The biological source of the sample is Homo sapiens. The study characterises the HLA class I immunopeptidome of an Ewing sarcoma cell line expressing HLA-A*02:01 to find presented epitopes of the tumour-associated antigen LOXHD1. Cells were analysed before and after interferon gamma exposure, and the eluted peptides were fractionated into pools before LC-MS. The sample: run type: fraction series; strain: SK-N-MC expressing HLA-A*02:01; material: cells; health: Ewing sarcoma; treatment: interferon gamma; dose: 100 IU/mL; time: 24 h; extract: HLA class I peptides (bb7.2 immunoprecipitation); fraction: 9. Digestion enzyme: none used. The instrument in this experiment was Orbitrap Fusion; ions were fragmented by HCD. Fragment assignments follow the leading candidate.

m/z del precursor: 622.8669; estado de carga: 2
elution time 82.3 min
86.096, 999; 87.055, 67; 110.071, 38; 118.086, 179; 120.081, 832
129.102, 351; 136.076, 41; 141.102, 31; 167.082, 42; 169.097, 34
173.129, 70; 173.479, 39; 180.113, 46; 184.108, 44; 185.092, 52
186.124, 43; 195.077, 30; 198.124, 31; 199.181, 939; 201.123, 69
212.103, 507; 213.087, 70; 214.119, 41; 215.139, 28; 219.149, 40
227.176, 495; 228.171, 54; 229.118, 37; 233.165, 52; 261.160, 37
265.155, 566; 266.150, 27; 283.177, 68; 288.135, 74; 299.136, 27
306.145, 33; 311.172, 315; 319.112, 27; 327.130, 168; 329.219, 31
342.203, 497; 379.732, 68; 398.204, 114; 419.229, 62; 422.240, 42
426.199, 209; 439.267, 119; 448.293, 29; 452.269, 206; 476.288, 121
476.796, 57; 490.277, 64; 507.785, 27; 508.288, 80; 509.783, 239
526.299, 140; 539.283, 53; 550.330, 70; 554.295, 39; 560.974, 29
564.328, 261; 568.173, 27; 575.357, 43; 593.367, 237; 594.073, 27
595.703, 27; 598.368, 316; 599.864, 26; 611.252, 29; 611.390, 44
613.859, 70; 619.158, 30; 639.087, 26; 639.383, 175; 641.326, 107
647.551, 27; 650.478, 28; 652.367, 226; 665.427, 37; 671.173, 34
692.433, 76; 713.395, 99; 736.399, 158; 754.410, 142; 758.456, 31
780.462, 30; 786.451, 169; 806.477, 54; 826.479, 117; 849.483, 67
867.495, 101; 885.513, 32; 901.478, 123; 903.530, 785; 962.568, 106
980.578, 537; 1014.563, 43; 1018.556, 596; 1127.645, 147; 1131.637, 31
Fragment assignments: 86.096: imm L/I, 87.055: imm N, 118.086: y1, 120.081: imm F, 173.129: internal-SI-CO, 184.108: internal-PN-CO, 185.092: internal-DP-CO, 186.124: internal-NV-CO, 199.181: a2, 201.123: internal-SI, 212.103: internal-PN, 213.087: internal-DP, 214.119: internal-NV, 227.176: b2, 228.171: internal-VK, 229.118: internal-LD, 233.165: internal-IF-CO, 261.160: internal-IF, 265.155: y2, 311.172: internal-PNV, 327.130: internal-DPN, 329.219: internal-KSI, 342.203: b3, 426.199: internal-DPNV, 439.267: internal-PNVK, 452.269: y8²⁺, 476.288: internal-KSIF, 509.783: y9²⁺, 526.299: internal-PNVKS, 564.328: b10²⁺, 575.357: y5-H2O, 593.367: y5, 613.859: precursor-H2O²⁺, 639.383: internal-PNVKSI, 652.367: b6, 692.433: y6, 780.462: b7, 806.477: y7, 849.483: b8-H2O, 867.495: b8, 885.513: y8-H2O, 903.530: y8, 962.568: b9-H2O, 980.578: b9, 1018.556: y9, 1127.645: b10, 1131.637: y10
Best hit: LLDPNVKSIFV, 99%
Modifications: none
Matched intensity: 76%
Bond coverage: 10 of 10
Organism: Homo sapiens